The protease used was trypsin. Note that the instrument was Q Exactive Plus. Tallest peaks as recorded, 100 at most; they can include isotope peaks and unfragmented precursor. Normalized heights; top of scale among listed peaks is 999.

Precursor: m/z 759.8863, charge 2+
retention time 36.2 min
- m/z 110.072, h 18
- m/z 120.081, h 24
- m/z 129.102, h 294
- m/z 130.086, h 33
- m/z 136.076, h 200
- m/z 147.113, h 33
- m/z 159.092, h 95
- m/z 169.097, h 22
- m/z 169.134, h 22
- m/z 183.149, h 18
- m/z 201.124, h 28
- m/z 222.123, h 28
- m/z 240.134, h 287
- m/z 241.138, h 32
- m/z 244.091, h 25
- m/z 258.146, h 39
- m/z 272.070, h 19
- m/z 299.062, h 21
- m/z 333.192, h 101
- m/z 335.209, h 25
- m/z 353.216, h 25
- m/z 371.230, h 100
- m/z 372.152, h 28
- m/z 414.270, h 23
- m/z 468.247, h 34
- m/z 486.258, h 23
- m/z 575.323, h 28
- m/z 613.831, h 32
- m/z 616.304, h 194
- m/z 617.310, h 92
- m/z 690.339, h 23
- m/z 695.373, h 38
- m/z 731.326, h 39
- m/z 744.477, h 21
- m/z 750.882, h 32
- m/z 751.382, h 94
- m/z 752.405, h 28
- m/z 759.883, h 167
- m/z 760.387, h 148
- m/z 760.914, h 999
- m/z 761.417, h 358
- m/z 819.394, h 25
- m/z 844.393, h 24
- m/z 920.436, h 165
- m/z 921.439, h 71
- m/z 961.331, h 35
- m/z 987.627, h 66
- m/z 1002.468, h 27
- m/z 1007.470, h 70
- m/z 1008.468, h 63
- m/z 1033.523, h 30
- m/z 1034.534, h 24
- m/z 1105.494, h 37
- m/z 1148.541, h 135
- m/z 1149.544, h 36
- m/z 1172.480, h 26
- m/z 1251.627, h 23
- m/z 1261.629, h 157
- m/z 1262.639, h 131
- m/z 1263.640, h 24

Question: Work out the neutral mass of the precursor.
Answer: The value is 1517.758 Da, the product of (m/z − 1.00728) and 2.

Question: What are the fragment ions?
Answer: 129.10: y1-H2O, 130.09: y1-NH3, 147.11: y1, 159.09: Imm-W, 240.13: b2-H2O, 241.14: b2-H2O isotope, 258.15: b2, 333.19: y2, 353.22: b3-H2O, 371.23: b3, 468.25: b4-H2O, 486.26: b4, 575.32: y4, 690.34: y5, 695.37: y11^2, 750.88: p-H2O^2, 751.38: p-NH3^2, 819.39: y6, 920.44: y7, 921.44: y7 isotope, 1033.52: y8, 1034.53: y8 isotope, 1148.54: y9, 1149.54: y9 isotope, 1261.63: y10, 1262.64: y10 isotope, 1263.64: y10 2nd isotope

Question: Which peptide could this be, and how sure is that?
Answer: EKLDITEDELWK (prob. 99%)

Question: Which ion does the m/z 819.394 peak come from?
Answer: The signal at m/z 819.394 is annotated y6: the last 6 residues (EDELWK), charge 1+.

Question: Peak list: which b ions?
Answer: b2, b3 and b4.